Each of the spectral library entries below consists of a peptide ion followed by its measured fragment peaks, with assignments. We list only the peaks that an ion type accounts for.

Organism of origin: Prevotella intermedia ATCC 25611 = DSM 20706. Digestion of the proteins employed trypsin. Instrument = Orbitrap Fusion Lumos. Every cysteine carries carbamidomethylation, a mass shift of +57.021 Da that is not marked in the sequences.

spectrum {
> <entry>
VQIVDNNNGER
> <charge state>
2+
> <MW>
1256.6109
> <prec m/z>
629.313
#mass  RelativeIntensity  ion
101.071  16  imm Q
175.119  14  y1
211.108  20  b2-NH3
228.134  91  b2
341.218  18  b3
570.773  12  y10-H2O 2+
703.312  31  y6
818.339  49  y7
917.407  77  y8
1030.490  100  y9
}
Estimated confidence: 0.99

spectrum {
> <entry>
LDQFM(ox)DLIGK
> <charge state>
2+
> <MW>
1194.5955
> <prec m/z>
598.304
#mass  RelativeIntensity  ion
86.096  100  imm L/I
101.071  21  imm Q
120.081  35  imm F
129.102  35  y1-H2O
147.113  21  y1
201.123  33  a2
204.134  94  y2
229.119  51  b2
430.299  33  y4
839.441  38  y7
1082.517  38  y9
}
Estimated confidence: 0.99

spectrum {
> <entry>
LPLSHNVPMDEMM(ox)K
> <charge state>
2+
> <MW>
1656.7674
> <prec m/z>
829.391
#mass  RelativeIntensity  ion
129.102  36  y1-H2O
147.113  35  y1
183.149  41  a2
211.144  55  b2
230.150  33  y2-CH4SO
294.148  35  y2
298.177  20  internal-PLS
306.216  22  b3-H2O
425.189  22  y3
438.208  23  internal-SHNV
473.171  24  internal-PMDE
490.233  28  y4-CH4SO
548.318  26  b5
549.279  24  internal-PLSHN
554.232  26  y4
648.346  29  internal-PLSHNV
662.364  53  b6
733.434  25  a7
740.850  34  y13-CH4SO 2+
761.431  91  b7
772.848  23  y13 2+
773.351  32  y13 2+ 13C
797.394  46  parent-CH4SO 2+
797.897  67  parent-CH4SO 2+ 13C
833.353  100  y7-CH4SO
897.352  79  y7
932.424  27  y8-CH4SO
1046.463  25  y9-CH4SO
1047.466  28  y9-CH4SO 13C
1104.558  25  b10
1110.462  19  y9
1233.595  22  b11
}
Estimated confidence: 0.90
Not ruled out: LPLSHNVPMDEM(ox)MK - 0.05